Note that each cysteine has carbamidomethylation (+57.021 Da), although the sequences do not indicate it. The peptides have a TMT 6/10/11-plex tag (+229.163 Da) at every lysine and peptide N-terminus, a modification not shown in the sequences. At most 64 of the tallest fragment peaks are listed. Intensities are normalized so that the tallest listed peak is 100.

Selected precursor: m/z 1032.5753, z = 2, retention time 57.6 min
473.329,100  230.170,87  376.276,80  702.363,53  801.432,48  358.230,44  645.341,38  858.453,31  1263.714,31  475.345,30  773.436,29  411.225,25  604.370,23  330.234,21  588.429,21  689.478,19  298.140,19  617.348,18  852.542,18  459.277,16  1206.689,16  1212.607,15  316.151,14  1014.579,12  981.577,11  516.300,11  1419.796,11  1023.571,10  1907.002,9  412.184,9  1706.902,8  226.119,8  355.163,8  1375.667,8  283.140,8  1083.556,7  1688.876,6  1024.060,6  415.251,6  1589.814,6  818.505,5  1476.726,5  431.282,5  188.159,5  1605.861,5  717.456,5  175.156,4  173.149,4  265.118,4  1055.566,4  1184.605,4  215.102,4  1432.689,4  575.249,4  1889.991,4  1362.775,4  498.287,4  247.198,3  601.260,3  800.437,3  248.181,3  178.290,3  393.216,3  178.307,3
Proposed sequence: QTGEGVGPQEYTLVK
Probability correct: 99%
Other contenders: none in contention
Modified residues: only the fixed ones | Calculated monoisotopic mass: 2063.1305 Da | Share of listed intensity explained: 74% | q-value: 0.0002 | Organism: Mus musculus | Observed mass: 2063.136 Da
Fragment annotation: 376.28 -> y1; 475.35 -> y2; 588.43 -> y3; 689.48 -> y4; 852.54 -> y5; 981.58 -> y6; 1206.69 -> y8; 1263.71 -> y9; 1362.78 -> y10; 1419.80 -> y11; 1605.86 -> y13; 1706.90 -> y14; 358.23 -> b1; 459.28 -> b2; 516.30 -> b3; 645.34 -> b4; 702.36 -> b5; 801.43 -> b6; 858.45 -> b7; 1083.56 -> b9; 1212.61 -> b10; 1375.67 -> b11; 1476.73 -> b12; 1589.81 -> b13; 1688.88 -> b14; 498.29 -> b3-H2O; 330.23 -> a1; 431.28 -> a2; 617.35 -> a4; 773.44 -> a6; 1055.57 -> a9; 1184.61 -> a10; 1023.57 -> parent-H2O++; 1024.06 -> parent-NH3++; 226.12 -> PQ internal; 265.12 -> YT internal; 283.14 -> GPQ internal; 355.16 -> PQE internal; 412.18 -> GPQE internal; 230.17 -> whole tag

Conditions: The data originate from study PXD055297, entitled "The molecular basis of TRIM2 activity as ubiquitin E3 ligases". The study's record names Homo sapiens and Mus musculus. Protein cleavage by trypsin. Fragment ions were generated by HCD.